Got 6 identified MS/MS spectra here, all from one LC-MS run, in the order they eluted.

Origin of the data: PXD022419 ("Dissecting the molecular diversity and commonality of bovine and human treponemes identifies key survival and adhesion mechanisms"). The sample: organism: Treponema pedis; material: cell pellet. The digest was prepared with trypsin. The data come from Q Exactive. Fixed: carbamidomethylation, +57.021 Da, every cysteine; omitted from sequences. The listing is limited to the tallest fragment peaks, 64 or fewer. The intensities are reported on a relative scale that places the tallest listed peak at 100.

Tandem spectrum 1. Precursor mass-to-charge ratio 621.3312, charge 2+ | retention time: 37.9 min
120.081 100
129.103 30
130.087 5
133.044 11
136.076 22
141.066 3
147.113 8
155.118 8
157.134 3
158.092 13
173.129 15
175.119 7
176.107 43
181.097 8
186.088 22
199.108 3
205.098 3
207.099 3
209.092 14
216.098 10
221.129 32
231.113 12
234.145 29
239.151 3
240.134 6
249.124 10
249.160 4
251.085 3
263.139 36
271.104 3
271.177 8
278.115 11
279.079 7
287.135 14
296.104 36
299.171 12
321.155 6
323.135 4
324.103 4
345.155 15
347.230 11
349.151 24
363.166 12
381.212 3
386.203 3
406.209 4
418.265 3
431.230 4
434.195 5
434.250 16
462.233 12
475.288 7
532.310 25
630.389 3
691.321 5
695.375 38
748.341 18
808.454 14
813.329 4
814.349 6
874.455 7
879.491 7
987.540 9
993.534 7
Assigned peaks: {"y1": 147.11, "y2": 234.15, "y3": 347.23, "y4": 418.27, "y5": 475.29, "y6": 532.31, "y7": 695.38, "y8": 808.45, "y9": 879.49, "y10": 993.53, "b2": 249.12, "b3": 363.17, "y1-H2O": 129.10, "y1-NH3": 130.09, "b2-H2O": 231.11, "b3-H2O": 345.16, "a2": 221.13, "internal NA-CO": 158.09, "internal NA": 186.09, "internal TN": 216.10, "internal YGG": 278.12, "internal TNA": 287.14, "internal NAI": 299.17, "internal YGGA": 349.15, "internal NAIY": 462.23, "imm. F": 120.08, "imm. Y": 136.08}
Best match: FTNAIYGGAISK
ID confidence: almost certain
Modifications: none
Intensity explained: 60%
Backbone bonds with an ion: 10 of 11

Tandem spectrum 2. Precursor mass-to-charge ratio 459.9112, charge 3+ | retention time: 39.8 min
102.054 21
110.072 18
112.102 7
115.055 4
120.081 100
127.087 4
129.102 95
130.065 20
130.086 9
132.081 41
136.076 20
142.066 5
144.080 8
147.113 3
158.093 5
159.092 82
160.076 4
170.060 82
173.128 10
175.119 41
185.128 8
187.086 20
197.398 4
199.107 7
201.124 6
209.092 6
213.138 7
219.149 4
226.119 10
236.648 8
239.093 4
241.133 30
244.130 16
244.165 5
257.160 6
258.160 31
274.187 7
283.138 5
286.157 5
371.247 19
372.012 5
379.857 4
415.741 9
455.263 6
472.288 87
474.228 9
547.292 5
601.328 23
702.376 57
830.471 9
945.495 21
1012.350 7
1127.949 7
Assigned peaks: {"y1": 175.12, "y2": 274.19, "y4": 472.29, "y4^2+": 236.65, "y5": 601.33, "y6": 702.38, "y7": 830.47, "y7^2+": 415.74, "y8": 945.50, "b2": 286.16, "y1-NH3": 158.09, "y2-NH3": 257.16, "y4-NH3": 455.26, "a2": 258.16, "internal TV-CO": 173.13, "internal PT": 199.11, "internal TV": 201.12, "internal DK": 244.13, "imm. E": 102.05, "imm. F": 120.08, "imm. W": 159.09}
Best match: WVFDKTEPTVR
ID confidence: almost certain
Modifications: none
Intensity explained: 54%
Backbone bonds with an ion: 8 of 10

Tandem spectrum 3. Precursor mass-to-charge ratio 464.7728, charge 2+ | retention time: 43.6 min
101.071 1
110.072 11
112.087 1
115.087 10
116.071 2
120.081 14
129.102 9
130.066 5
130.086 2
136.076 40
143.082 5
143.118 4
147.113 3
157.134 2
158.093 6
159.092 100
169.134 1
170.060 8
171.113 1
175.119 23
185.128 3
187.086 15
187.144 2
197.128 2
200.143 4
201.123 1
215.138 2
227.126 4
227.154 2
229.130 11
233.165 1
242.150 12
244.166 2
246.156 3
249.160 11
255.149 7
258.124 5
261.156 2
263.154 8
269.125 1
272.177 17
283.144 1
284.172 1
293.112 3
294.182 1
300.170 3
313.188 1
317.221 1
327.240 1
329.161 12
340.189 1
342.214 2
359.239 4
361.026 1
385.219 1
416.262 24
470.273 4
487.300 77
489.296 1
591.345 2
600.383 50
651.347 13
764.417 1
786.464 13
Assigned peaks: {"y1": 175.12, "y2": 246.16, "y3": 359.24, "y4": 416.26, "y5": 487.30, "y6": 600.38, "y7": 786.46, "b2": 143.08, "b3": 329.16, "y1-NH3": 158.09, "y2-NH3": 229.13, "y3-NH3": 342.21, "y5-NH3": 470.27, "y7-NH3^2+": 385.22, "a2": 115.09, "internal GI-CO": 143.12, "internal IA-CO": 157.13, "internal GI": 171.11, "internal IA": 185.13, "internal IAG": 242.15, "internal AW": 258.12, "internal WI-CO": 272.18, "internal WI": 300.17, "internal AGIA": 313.19, "imm. R-NH3": 112.09, "imm. W": 159.09}
Best match: AAWIAGIAR
ID confidence: almost certain
Modifications: none
Intensity explained: 68%
Backbone bonds with an ion: 7 of 8

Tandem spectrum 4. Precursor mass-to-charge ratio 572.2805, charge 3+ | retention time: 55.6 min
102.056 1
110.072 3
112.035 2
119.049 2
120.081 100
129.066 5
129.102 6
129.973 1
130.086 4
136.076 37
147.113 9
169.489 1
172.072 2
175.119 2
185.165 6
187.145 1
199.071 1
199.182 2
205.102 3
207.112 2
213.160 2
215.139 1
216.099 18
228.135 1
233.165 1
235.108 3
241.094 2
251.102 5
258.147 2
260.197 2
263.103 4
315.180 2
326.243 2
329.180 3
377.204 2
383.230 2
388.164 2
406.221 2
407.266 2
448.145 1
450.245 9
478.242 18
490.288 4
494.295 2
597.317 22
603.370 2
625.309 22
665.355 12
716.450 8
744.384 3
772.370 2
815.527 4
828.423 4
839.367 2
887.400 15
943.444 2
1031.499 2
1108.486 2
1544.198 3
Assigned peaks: {"y1": 147.11, "y2": 260.20, "y3": 407.27, "y4": 494.30, "y6": 665.36, "y7": 828.42, "y8": 943.44, "b3": 315.18, "b4": 478.24, "b5": 625.31, "b6": 772.37, "b7": 887.40, "y1-H2O": 129.10, "y1-NH3": 130.09, "a4": 450.25, "a5": 597.32, "a6": 744.38, "internal GN": 172.07, "internal SF-CO": 207.11, "internal SF": 235.11, "internal FD": 263.10, "imm. F": 120.08, "imm. Y": 136.08}
Best match: RGTYFFDYGNSFLK
ID confidence: almost certain
Modifications: none
Intensity explained: 73%
Backbone bonds with an ion: 10 of 13
Probable second peptide in the scan: TNLVILLTEK (2+, m/z 572.35): b2 216.10, b3 329.18, y3 377.20, y4 490.29, y5 603.37, y6 716.45, y7 815.53

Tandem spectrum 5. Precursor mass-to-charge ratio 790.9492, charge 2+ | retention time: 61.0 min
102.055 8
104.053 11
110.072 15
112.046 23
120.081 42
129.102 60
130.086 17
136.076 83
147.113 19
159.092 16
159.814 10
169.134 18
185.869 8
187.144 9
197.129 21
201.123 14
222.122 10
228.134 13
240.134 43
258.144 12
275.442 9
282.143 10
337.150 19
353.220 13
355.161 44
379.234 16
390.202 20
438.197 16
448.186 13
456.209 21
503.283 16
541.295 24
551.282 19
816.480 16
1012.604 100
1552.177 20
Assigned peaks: {"y1": 147.11, "y3": 390.20, "y4": 503.28, "y7": 816.48, "y9": 1012.60, "b2": 240.13, "b3": 355.16, "b4": 456.21, "y1-H2O": 129.10, "y1-NH3": 130.09, "y2-H2O": 258.14, "b2-H2O": 222.12, "b3-H2O": 337.15, "b4-H2O": 438.20, "b5-H2O": 551.28, "internal PV-CO": 169.13, "internal PV": 197.13, "internal LS": 201.12, "internal IN": 228.13, "imm. E": 102.06}
Best match: (pyro)-QKDTLPVLSIINEK
ID confidence: almost certain
Modifications: cyclisation to pyroglutamate on the N-terminus
Intensity explained: 61%
Backbone bonds with an ion: 8 of 13

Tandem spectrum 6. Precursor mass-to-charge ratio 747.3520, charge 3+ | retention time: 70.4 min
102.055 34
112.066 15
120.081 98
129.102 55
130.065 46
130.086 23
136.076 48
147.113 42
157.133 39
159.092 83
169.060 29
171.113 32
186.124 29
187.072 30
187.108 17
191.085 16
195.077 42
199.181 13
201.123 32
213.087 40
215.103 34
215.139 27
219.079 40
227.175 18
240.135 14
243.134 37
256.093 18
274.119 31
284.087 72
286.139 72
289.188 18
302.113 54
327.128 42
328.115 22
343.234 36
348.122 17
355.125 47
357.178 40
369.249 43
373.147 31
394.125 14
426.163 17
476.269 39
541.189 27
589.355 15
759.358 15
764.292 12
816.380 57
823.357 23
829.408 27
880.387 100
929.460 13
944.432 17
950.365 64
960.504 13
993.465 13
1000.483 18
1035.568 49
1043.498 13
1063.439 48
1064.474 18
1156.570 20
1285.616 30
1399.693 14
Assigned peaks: {"y1": 147.11, "y3": 289.19, "y9": 823.36, "y10": 880.39, "y11": 993.47, "b2": 219.08, "b3": 348.12, "b7": 764.29, "b8": 950.37, "b9": 1063.44, "y1-H2O": 129.10, "y1-NH3": 130.09, "y2-NH3": 201.12, "y9-CH4SO": 759.36, "y10-CH4SO": 816.38, "b13-H2O": 1399.69, "a2": 191.09, "imm. E": 102.06, "imm. F": 120.08, "imm. W": 159.09}
Best match: M(ox)AEFGPDWIIALGGGSAM(ox)DAAK
ID confidence: highly likely
Modifications: oxidation on M1 and oxidation on M18
Intensity explained: 37%
Backbone bonds with an ion: 10 of 21